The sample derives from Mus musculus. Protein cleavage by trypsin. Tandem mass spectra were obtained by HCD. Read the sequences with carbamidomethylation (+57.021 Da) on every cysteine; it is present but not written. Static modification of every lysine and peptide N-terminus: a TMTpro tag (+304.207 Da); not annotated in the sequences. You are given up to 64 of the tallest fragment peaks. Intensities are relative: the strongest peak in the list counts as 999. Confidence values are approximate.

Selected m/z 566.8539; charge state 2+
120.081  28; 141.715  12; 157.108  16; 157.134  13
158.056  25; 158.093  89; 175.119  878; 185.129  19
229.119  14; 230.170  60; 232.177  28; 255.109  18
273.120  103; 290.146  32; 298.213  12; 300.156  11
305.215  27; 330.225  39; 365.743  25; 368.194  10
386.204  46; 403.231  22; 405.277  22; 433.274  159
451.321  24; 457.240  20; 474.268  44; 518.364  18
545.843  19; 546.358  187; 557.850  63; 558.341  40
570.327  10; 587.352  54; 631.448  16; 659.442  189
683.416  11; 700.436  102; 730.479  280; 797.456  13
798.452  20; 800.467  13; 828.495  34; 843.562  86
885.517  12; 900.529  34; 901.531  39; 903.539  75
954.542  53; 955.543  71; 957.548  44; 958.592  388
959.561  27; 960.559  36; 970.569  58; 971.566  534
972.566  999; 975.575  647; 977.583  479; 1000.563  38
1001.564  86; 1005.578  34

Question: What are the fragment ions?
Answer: 175.12 -> y1 +R, 290.15 -> y2 +D, 403.23 -> y3 +L, 474.27 -> y4 +A, 587.35 -> y5 +L, 700.44 -> y6 +L, 433.27 -> b1 +Q, 546.36 -> b2 +L, 659.44 -> b3 +L, 730.48 -> b4 +A, 843.56 -> b5 +L, 958.59 -> b6 +D, 157.11 -> y1-H2O, 158.09 -> y1-NH3, 273.12 -> y2-NH3, 386.20 -> y3-NH3, 457.24 -> y4-NH3, 570.33 -> y5-NH3, 683.42 -> y6-NH3, 405.28 -> a1, 518.36 -> a2, 631.45 -> a3, 557.85 -> parent-H2O(2+), 558.34 -> parent-NH3(2+), 157.13 -> int LA-CO, 185.13 -> int LA, 229.12 -> int LD, 298.21 -> int LLA, 300.16 -> int ALD, 305.22 -> intact tag

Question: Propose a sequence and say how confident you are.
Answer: QLLALDR
Certainty: confident

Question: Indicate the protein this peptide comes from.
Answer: Dual specificity protein phosphatase 26 (Dusp26, Q9D700), residues 197 to 203.

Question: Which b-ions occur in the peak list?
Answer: b1, b2, b3, b4, b5 and b6.

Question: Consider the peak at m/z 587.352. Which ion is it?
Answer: At m/z 587.352 the ion is y5, which denotes the last 5 residues (LALDR), charge 1+.

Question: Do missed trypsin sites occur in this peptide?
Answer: Missed cleavages: none.